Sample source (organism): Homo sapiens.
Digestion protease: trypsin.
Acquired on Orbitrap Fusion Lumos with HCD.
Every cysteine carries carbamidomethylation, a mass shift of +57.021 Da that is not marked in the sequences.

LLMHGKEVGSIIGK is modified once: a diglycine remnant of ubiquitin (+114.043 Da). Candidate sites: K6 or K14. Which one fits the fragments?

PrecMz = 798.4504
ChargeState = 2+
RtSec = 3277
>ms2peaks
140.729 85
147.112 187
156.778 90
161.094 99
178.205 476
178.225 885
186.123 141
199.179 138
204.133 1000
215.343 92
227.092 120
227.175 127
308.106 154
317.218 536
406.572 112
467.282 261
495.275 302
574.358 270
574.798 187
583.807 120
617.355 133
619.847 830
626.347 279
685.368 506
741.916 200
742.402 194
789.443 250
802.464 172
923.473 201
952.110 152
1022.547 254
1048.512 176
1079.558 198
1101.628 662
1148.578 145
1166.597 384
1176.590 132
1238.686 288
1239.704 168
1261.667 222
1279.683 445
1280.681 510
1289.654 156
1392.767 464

The site is K6: LLMHGK[GG]EVGSIIGK. Supporting ion data: y2 at 204.133, y3 at 317.218 and b12 at 1392.767. Fit: K6, not K14.

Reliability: confident
Marked peaks: 147.112 is y1, 186.123 is y2-H2O, 199.179 is a2, 204.133 is y2, 227.175 is b2, 317.218 is y3, 467.282 is a4, 495.275 is b4, 574.358 is y6, 574.798 is b10-H2O^2, 583.807 is b10^2, 619.847 is y11^2, 685.368 is y12^2, 741.916 is y13^2, 789.443 is parent-H2O^2, 802.464 is y8, 923.473 is b7, 1022.547 is b8, 1079.558 is b9, 1101.628 is y10, 1148.578 is b10-H2O, 1166.597 is b10, 1238.686 is y11, 1261.667 is b11-H2O, 1279.683 is b11, 1280.681 is b11+i, 1392.767 is b12